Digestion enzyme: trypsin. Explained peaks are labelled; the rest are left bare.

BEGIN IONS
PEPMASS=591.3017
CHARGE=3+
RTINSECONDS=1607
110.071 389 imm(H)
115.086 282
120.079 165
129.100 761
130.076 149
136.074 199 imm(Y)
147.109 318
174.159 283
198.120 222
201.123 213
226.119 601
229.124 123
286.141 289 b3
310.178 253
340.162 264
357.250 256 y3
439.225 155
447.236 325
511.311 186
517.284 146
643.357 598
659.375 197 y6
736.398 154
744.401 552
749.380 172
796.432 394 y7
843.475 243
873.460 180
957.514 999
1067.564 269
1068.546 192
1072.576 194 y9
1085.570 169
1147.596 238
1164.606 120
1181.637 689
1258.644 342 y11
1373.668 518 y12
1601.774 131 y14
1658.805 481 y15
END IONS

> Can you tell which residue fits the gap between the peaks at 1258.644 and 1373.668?
It works out to 115.024, which fits aspartate (D) (residue mass 115.027).

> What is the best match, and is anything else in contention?
IGDIDGELYHSSQPLK (very strong)

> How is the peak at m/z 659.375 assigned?
The identity of the m/z 659.375 peak is y6: the last 6 residues (SSQPLK), charge 1+.

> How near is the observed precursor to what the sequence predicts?
Theory gives m/z 591.3002; the error is then +2.5 ppm.